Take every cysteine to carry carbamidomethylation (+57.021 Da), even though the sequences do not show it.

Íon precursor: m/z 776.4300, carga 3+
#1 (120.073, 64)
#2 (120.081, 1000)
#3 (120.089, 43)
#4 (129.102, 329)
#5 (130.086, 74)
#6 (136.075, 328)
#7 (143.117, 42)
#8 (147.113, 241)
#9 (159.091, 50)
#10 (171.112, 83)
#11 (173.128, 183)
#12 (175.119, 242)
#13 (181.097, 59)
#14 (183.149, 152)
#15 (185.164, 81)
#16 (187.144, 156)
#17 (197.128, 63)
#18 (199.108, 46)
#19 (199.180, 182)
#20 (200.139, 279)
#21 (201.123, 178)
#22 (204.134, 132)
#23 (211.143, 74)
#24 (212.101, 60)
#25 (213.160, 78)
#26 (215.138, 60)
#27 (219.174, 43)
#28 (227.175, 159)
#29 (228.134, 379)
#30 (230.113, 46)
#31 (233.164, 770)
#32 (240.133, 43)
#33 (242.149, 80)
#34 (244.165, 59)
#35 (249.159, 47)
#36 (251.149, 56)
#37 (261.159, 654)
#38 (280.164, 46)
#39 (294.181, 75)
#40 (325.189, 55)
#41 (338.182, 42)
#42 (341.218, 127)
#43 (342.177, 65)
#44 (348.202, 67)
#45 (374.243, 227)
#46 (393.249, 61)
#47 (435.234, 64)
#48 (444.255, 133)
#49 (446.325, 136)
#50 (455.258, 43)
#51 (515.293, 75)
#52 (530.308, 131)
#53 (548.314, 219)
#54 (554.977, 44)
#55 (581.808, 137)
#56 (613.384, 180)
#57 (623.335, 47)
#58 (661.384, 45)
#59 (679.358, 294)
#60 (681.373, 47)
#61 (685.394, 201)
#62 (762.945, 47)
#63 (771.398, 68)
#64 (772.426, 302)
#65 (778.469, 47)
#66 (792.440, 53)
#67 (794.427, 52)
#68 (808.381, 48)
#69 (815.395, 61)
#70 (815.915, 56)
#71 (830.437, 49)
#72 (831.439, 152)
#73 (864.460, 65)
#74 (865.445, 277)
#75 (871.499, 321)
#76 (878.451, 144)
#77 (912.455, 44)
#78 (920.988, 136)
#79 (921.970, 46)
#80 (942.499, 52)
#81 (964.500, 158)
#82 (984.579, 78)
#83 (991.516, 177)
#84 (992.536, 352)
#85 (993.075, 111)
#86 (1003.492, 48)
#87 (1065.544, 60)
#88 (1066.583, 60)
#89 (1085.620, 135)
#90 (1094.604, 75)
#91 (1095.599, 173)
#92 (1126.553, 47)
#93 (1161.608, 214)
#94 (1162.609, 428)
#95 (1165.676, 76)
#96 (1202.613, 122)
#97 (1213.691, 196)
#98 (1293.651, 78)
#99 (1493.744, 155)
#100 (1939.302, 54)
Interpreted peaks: y(1)+ at 147.113, y(2)+ at 294.181, y(3)+ at 393.249, y(3)++ at 197.128, y(5)+ at 623.335, y(7)+ at 865.445, y(8)+ at 964.500, y(10)+ at 1162.609, y(10)++ at 581.808, y(11)+ at 1293.651, y(14)++ at 815.915, y(16)++ at 920.988, b(2)+ at 261.159, b(3)+ at 374.243, b(10)+ at 1165.676, y(1)-H2O+ at 129.102, y(1)-NH3+ at 130.086, a(2)+ at 233.164, int. LHS at 338.182, int. VNQ at 342.177, int. PLH at 348.202, int. PLHS at 435.234, int. PLHSL at 548.314, int. PLHSLM at 679.358, immonium F at 120.081
Proposed sequence: FLIIPLHSLMPTVNQTQ[Deamidated]VFK
Conf.: fairly high, 85%
Other possibilities: FLIIPLHSLMPTVNQ[Deamidated]TQVFK - very low, 5%; FLIIPLHSLMPTVN[Deamidated]QTQVFK - very low, 5%
The fragments leave the site open.
PTMs: deamidation on Q17
Elemental formula: C110H175N25O28S
Theoretical neutral mass: 2326.2759 Da
Mass error: -3.3 ppm
Intensity explained: 40%
Source protein: ATP-dependent DNA/RNA helicase DHX36 (DHX36, Q9H2U1)
Organism: Homo sapiens
Residues the ladder does not order: F1-L2, P5-L6, H7-L9, P11-T12, N14-Q15, T16-Q17

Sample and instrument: Origin (species): Homo sapiens. The sample: run type: fraction series; strain: HEK293; material: cells; dose: 1 mg peptide; fraction: 06. Peptides were produced with trypsin as the protease. Frag. method: HCD.